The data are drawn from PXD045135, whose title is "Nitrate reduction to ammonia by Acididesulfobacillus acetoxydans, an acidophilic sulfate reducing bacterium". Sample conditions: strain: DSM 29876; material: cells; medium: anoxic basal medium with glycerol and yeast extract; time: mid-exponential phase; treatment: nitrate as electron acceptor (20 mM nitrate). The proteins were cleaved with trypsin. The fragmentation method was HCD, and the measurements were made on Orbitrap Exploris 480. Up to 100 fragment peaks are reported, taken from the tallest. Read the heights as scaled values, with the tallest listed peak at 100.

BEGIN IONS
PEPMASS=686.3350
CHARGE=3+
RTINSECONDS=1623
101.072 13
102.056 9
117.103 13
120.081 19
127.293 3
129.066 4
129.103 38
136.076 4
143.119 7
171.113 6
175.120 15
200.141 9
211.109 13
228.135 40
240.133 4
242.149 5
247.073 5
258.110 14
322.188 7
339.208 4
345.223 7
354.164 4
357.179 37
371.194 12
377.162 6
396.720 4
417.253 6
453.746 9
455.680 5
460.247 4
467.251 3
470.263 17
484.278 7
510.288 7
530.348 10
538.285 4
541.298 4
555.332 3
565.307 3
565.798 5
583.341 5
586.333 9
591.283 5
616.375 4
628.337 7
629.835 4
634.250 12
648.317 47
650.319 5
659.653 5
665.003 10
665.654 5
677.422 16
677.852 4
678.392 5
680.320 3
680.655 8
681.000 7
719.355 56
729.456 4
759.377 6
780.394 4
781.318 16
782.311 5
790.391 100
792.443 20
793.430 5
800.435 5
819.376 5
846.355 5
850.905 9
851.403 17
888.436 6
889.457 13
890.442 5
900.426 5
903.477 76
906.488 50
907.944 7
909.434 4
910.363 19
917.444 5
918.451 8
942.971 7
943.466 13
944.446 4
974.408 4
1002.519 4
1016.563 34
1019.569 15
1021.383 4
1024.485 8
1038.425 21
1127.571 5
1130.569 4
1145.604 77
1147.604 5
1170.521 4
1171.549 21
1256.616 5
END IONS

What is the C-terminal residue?
R, arginine.

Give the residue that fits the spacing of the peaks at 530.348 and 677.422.
Observed 147.074, residue mass 147.068, matched to phenylalanine (F).

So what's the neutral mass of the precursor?
2055.983 Da, found by subtracting 1.00728 from the m/z and multiplying the difference by 3.

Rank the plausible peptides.
KENM(ox)DFEQINDFLNKR
Probability: 99%
Other candidates: n/a

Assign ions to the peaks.
* 101.072 = imm(Q)
* 102.056 = imm(E)
* 120.081 = imm(F)
* 175.120 = y1
* 240.133 = b2-H2O
* 339.208 = y5^2
* 371.194 = internal EQI
* 396.720 = y6^2
* 417.253 = y3
* 453.746 = y7^2
* 455.680 = b7^2
* 510.288 = y8^2
* 530.348 = y4
* 565.307 = y9-H2O^2
* 565.798 = y9-NH3^2
* 629.835 = y10-H2O^2
* 634.250 = b5
* 665.003 = parent-CH4SO^3
* 677.422 = y5
* 680.320 = parent-H2O^3
* 680.655 = parent-NH3^3
* 781.318 = b6
* 792.443 = y6
* 889.457 = y7-NH3
* 900.426 = y14^2
* 906.488 = y7
* 910.363 = b7
* 1002.519 = y8-NH3
* 1019.569 = y8
* 1021.383 = b8-NH3
* 1038.425 = b8
* 1147.604 = y9
Another precursor seems to contribute: VQELLAAGMDVAR, 2+, precursor 686.87. Ions: b2 228.135, y3 345.223, b3 357.179, b4 470.263, y6 648.317, y7 719.355, y8 790.391, y9 903.477, y10 1016.563, y11 1145.604